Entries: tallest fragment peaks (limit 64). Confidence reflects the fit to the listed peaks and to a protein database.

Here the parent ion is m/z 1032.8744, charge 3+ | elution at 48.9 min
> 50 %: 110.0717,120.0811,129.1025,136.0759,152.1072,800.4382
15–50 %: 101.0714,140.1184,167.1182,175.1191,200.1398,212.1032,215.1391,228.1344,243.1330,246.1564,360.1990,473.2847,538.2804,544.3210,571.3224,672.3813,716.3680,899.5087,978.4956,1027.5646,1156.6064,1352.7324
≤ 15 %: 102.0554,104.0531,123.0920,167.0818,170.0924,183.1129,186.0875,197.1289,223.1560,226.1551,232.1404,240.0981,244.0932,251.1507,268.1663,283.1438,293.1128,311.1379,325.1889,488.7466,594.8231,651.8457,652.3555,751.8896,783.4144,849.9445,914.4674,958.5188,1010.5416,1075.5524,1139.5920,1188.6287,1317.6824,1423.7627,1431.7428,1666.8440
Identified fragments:
  101.0714 imm. Q
  102.0554 a1
  175.1191 y1
  215.1391 a2
  228.1344 int(GAV)
  243.1330 b2
  246.1564 y2
  360.1990 y3
  473.2847 y4
  544.3210 y5
  672.3813 y6
  783.4144 y7-NH3
  800.4382 y7
  899.5087 y8
  1010.5416 y9-NH3
  1027.5646 y9
  1139.5920 y10-NH3
  1156.6064 y10
  1317.6824 b13
  1352.7324 y11
  1423.7627 y12
  1666.8440 y14
Leading candidate: ELPPEERPAAGAVINEAK(cr)EQVQQALNAR
Reliability: confident
Chemical formula: C133H218N40O45
Error: +0.5 ppm
Share of listed intensity explained: 40%
Backbone bonds with an ion: 15 of 27
Protein match: Phenylalanine--tRNA ligase alpha subunit (pheS, P67037)
Protein positions: 47-74
Species: Escherichia coli
Precursor neutral mass: 3095.601 Da
Order not shown by the fragments: E1-L2, P3-V13, N15-E16

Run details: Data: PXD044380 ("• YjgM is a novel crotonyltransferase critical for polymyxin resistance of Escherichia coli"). The origin of the sample is Escherichia coli. Whole-cell protein digested with trypsin; crotonyl-lysine peptides enriched with anti-crotonyl resin; nanoLC on a 15 cm C18 column with a 40 min gradient; NSI Q Exactive Plus MS/MS. Sample conditions: material: whole-cell protein; genotype: wild type; extract: crotonyl-lysine peptide enrichment. The protease here was trypsin. Fragmentation method: HCD.